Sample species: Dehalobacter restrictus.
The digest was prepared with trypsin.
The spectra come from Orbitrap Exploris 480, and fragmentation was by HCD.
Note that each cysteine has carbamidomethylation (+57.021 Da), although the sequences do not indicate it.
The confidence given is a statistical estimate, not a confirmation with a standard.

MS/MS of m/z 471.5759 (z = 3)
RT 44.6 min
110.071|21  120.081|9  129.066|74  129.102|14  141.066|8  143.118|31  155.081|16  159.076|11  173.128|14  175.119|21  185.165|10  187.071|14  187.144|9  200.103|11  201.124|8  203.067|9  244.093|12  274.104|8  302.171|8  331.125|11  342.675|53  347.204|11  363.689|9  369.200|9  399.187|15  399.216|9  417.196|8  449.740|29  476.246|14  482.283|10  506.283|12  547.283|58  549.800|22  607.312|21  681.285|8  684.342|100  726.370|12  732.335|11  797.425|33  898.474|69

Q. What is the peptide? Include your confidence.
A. AGADSITIHAEATR (0.99)

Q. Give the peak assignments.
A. 175.119 is y1 +R, 347.204 is y3 +AT, 476.246 is y4 +E, 547.283 is y5 +A, 684.342 is y6 +H, 342.675 is y6++, 797.425 is y7 +I, 399.216 is y7++, 898.474 is y8 +T, 449.740 is y8++, 506.283 is y9++ +I, 549.800 is y10++ +S, 607.312 is y11++ +D, 129.066 is b2 +AG, 200.103 is b3 +A, 159.076 is internal AD-CO, 173.128 is internal SI-CO, 187.071 is internal AD, 201.124 is internal SI, 203.067 is internal DS, 244.093 is internal GAD, 274.104 is internal ADS, 302.171 is internal SIT, 331.125 is internal GADS, 417.196 is internal DSIT, 110.071 is H immonium

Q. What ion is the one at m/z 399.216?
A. The annotation at m/z 399.216 is y7++, which stands for the last 7 residues (IHAEATR), charge 2+.

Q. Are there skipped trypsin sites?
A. Zero missed sites.